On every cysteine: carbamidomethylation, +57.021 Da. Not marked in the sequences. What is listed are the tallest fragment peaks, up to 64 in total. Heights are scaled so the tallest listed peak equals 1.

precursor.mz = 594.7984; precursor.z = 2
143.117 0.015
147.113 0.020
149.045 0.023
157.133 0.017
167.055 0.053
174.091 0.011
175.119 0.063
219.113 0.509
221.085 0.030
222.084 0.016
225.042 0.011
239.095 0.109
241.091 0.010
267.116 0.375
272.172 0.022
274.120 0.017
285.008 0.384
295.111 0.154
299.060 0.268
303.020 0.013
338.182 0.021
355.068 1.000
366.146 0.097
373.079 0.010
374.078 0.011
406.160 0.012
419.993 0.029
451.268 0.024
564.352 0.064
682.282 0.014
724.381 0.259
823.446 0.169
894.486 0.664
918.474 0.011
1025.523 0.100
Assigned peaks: 175.12: y(1), 338.18: y(2), 451.27: y(3), 564.35: y(4), 724.38: y(5), 823.45: y(6), 894.49: y(7), 1025.52: y(8), 295.11: b(2), 366.15: b(3), 267.12: a(2), 274.12: internal CL
Shortlist:
1. YMAVCLLYR | high, 99%
Modified residues: only the fixed ones
Chemical formula: C54H85N13O13S2
Precursor mass error: -0.7 ppm
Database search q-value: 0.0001
Observed mass: 1187.582 Da
Order not shown by the fragments: none

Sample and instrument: Sample organism: Caenorhabditis elegans. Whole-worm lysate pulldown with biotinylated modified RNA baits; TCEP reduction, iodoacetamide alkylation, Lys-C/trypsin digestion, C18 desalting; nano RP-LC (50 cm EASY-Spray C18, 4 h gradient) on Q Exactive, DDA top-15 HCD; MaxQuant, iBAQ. Experimental condition: material: whole worm lysate, RNA bait pulldown; time: gravid adult; medium: NGM plates with E. coli HB101. Proteolysis: trypsin. The instrument in this experiment was Q Exactive. The peak lists were processed by MaxQuant, which moves fragments of known charge to their 1+ m/z.